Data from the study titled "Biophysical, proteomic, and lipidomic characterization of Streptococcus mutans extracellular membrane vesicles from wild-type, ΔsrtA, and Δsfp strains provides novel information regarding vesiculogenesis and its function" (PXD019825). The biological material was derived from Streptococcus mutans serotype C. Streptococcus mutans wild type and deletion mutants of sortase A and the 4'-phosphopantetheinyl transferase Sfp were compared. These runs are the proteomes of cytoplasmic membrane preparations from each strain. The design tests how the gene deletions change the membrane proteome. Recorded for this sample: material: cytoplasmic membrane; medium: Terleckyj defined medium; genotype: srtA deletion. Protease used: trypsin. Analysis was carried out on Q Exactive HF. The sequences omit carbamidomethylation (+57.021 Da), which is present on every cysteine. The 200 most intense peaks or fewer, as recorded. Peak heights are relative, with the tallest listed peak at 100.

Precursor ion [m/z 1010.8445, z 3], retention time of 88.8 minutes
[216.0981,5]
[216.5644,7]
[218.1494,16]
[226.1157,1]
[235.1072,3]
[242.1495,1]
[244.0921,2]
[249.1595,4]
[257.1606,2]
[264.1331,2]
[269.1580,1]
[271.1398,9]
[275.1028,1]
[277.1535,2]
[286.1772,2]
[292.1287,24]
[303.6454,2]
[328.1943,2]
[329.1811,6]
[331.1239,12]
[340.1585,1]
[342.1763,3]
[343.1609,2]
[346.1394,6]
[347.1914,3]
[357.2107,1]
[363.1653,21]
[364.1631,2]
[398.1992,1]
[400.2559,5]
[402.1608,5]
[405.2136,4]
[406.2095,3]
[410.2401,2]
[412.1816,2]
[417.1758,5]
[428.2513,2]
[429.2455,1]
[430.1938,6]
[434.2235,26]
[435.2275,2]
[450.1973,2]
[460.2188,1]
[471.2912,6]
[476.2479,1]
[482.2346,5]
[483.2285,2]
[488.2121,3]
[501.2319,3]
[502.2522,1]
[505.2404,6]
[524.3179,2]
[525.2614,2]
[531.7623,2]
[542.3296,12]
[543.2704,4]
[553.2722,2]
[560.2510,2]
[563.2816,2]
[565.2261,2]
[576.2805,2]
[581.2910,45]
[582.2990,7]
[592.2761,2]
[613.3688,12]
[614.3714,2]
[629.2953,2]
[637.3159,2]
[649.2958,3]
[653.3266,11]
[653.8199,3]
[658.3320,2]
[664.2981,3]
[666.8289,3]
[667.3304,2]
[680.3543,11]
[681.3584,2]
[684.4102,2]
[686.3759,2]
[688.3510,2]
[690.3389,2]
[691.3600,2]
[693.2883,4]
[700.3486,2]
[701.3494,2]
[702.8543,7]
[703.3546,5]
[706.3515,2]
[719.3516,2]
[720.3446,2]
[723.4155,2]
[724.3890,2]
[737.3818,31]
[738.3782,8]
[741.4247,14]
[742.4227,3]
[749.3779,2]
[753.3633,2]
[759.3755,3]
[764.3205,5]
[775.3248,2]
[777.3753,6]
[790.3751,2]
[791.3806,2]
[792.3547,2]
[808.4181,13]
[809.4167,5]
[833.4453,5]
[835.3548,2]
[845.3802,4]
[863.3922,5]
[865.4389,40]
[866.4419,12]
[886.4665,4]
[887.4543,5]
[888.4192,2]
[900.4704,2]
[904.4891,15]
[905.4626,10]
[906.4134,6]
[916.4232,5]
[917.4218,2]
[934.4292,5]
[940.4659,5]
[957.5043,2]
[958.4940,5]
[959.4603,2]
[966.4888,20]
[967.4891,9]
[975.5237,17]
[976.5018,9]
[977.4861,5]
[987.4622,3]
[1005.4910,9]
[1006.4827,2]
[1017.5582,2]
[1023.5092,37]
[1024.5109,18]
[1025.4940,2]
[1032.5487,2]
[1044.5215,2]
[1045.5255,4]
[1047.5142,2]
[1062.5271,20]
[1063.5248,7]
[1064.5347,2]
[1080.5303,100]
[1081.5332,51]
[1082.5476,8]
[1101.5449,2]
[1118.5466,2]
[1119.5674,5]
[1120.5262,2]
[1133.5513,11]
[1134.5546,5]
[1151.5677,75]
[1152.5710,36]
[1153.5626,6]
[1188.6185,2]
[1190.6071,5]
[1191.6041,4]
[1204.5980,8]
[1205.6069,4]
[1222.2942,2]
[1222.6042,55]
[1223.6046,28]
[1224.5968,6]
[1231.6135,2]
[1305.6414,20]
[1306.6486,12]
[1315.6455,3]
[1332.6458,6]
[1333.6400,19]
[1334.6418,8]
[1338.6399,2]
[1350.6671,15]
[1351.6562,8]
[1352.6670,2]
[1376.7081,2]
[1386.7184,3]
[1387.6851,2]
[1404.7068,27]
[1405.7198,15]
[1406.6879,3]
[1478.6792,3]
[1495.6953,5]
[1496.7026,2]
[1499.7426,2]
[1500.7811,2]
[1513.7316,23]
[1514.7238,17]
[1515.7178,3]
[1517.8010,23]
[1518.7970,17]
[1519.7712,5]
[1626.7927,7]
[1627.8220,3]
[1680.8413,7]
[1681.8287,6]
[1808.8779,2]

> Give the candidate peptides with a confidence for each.
GKTIAAAQYASGADVIYQAAGGTGAGVFSEAK
Confidence: 0.99

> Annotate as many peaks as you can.
y12 (1080.5303); y13 (1151.5677); y14 (1222.6042); y12 13C (1081.5332); y5 (581.2910); y9 (865.4389); y11 (1023.5092); y13 13C (1152.5710); y7 (737.3818); y14 13C (1223.6046); b15 (1404.7068); y4 (434.2235); internal QY (292.1287); y16 (1513.7316); b16 (1517.8010); internal AQY (363.1653); b14 (1305.6414); y10 (966.4888); y12-H2O (1062.5271); y15-NH3 (1333.6400); y11 13C (1024.5109); b16 13C (1518.7970); b10 (975.5237); y16 13C (1514.7238); y2 (218.1494); y15 (1350.6671); b9 (904.4891); b15 13C (1405.7198); b8 (741.4247); y8 (808.4181); internal SGAD (331.1239); y9 13C (866.4419); b7 (613.3688); b6 (542.3296); b14 13C (1306.6486); y13-H2O (1133.5513); b14++ (653.3266); y6 (680.3543); y10 13C (967.4891); internal AAQ (271.1398); y11-H2O (1005.4910); y15-NH3 13C (1334.6418); y7 13C (738.3782); y14-H2O (1204.5980); y12-H2O 13C (1063.5248); b15++ (702.8543); b17 (1680.8413); y5 13C (582.2990); y17 (1626.7927); y15-H2O (1332.6458); y3-H2O (329.1811); b5 (471.2912); b13 (1190.6071); b9-NH3 (887.4543); b12 (1119.5674); b4 (400.2559); y8 13C (809.4167); b15++ 13C (703.3546); y13-H2O 13C (1134.5546); b10-NH3 (958.4940); internal ASG (216.0981); b13 13C (1191.6041); b9-H2O (886.4665); b11-NH3 (1045.5255); internal IYQ (405.2136); internal IY-CO (249.1595); y14-H2O 13C (1205.6069); internal YA (235.1072); internal AAAQ (342.1763); y16 13C2 (1515.7178); y15-H2O++ (666.8289); b8 13C (742.4227); y3 (347.1914); b8-H2O (723.4155); internal IY (277.1535); internal GAD (244.0921); b10-H2O (957.5043); y12-H2O 13C2 (1064.5347); b6-H2O (524.3179); y4 13C (435.2275); b15-NH3 (1387.6851); a15 (1376.7081); b16-NH3 (1500.7811); internal QYAS (450.1973); y6 13C (681.3584); y5-H2O (563.2816); internal TIA (286.1772); internal GADV (343.1609); b8-NH3 (724.3890); y13++ (576.2805); b7 13C (614.3714); internal QY-CO (264.1331); y15-H2O++ 13C (667.3304); y12-H2O++ (531.7623); internal IYQA (476.2479); b3-H2O (269.1580); internal TIAA (357.2107)

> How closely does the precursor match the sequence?
The theoretical value, m/z 1010.8438, yields a relative error of +0.7 ppm.